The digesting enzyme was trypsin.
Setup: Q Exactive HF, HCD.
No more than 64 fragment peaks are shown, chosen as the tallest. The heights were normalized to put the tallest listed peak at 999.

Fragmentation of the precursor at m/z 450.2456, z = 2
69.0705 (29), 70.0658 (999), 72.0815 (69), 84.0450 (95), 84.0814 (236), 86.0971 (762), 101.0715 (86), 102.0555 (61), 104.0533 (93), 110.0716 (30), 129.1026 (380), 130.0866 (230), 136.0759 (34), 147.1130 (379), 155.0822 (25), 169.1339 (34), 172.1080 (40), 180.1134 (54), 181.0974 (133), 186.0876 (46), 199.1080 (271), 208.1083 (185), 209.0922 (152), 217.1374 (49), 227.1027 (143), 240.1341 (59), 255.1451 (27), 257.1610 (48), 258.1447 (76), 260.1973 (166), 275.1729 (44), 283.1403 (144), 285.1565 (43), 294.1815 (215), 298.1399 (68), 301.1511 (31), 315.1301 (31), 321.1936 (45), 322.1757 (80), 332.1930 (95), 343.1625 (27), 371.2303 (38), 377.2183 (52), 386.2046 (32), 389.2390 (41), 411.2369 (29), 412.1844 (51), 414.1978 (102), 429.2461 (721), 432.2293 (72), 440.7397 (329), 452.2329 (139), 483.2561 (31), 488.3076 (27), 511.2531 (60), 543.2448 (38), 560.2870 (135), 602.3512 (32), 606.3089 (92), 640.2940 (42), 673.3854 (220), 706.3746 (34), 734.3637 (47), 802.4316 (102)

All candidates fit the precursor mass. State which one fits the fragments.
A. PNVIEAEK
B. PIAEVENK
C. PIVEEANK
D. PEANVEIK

Candidate D: PEANVEIK. Series b and y, matched ions: 2 for A, 2 for B, 3 for C and 12 for D.

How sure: secure
Peak identities:
immonium P 70.0658
immonium L/I 86.0971
y1-H2O 129.1026
y1 147.1130
a2 199.1080
immonium K-NH3 84.0814
y1-NH3 130.0866
y6 673.3854
y2 260.1973
b2-H2O 209.0922
b2 227.1027
y7 802.4316
EANV internal 414.1978
immonium E-H2O 84.0450
immonium V 72.0815
b3 298.1399
immonium E 102.0555
b5 511.2531
b4 412.1844
AN internal 186.0876
ANV internal 285.1565
b6 640.2940
y3 389.2390
y3-H2O 371.2303
y5 602.3512
EAN internal 315.1301
a5 483.2561
y4 488.3076
NVE internal 343.1625